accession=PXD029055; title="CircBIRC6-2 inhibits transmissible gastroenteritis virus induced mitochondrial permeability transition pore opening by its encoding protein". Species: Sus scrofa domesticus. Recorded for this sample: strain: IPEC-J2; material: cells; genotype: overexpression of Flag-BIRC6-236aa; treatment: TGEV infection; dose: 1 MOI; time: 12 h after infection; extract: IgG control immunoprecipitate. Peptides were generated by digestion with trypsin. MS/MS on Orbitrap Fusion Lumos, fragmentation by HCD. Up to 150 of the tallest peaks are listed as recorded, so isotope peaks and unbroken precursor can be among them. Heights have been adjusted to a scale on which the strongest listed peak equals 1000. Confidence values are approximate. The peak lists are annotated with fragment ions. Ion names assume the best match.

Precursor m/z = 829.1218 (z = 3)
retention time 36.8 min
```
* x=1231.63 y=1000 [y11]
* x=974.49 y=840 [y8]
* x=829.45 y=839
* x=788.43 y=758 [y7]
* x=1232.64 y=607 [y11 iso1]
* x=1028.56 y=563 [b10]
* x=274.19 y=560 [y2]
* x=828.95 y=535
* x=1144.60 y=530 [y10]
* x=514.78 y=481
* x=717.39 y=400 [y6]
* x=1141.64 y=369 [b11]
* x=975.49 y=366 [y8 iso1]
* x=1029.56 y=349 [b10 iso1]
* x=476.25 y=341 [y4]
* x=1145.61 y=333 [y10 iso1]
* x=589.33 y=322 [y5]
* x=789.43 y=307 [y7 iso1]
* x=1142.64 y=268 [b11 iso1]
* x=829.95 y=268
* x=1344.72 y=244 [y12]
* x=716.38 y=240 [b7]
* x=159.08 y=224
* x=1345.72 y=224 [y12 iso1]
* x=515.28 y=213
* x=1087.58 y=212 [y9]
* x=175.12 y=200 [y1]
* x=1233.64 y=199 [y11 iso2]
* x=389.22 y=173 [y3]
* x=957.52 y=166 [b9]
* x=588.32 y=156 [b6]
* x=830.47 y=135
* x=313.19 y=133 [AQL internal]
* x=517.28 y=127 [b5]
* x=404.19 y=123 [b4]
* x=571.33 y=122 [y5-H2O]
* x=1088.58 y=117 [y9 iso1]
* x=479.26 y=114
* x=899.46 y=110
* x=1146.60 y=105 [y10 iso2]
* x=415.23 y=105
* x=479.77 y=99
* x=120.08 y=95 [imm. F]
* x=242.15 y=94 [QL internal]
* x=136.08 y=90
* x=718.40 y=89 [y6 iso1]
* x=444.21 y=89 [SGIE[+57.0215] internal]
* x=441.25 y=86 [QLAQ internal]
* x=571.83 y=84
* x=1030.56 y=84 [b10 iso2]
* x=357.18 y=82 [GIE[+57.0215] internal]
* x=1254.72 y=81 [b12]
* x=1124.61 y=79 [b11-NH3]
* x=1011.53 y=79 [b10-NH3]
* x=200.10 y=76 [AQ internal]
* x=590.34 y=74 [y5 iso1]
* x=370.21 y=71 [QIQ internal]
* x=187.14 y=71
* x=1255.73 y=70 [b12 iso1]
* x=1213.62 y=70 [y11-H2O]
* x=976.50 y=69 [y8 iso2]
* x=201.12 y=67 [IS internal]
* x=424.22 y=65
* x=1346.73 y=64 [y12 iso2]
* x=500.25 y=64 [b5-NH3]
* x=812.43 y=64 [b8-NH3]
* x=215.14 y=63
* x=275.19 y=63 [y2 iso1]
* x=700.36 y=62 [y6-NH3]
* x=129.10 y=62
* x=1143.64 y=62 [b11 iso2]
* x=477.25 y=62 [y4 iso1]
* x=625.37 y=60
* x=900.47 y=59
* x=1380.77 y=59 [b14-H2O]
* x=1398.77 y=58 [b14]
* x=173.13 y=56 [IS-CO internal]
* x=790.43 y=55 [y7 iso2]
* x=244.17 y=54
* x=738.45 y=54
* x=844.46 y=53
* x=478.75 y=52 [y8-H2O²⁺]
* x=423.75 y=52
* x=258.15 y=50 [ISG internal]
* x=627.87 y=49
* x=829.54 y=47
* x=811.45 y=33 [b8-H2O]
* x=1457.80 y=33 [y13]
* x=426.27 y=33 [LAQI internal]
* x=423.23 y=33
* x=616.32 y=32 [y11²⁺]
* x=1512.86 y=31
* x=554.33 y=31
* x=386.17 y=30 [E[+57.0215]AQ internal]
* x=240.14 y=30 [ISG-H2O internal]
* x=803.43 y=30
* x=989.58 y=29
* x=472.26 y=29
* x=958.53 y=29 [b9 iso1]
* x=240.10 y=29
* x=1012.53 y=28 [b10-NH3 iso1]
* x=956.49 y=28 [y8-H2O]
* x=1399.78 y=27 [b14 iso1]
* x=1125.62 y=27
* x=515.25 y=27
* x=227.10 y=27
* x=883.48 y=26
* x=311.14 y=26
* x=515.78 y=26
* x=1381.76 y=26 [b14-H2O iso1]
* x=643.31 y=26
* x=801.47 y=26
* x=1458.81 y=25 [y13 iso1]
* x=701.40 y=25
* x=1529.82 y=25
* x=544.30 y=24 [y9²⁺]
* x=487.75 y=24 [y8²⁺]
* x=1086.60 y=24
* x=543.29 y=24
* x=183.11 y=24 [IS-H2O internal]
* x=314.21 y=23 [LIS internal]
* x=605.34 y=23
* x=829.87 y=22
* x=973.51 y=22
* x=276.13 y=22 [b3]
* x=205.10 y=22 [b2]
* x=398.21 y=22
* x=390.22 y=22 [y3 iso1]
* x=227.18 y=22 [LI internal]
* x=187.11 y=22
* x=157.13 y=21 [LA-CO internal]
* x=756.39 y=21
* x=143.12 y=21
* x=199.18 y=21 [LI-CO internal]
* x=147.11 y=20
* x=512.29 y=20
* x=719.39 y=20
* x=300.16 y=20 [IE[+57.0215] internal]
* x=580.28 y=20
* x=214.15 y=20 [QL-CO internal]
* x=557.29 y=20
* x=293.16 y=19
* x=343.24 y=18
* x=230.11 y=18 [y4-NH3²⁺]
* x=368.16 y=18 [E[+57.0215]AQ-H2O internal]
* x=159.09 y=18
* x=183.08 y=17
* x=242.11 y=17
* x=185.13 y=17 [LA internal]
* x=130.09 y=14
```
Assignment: FGAQLAQIQALISGIE[+57.0215]AQLSDVR [favoured]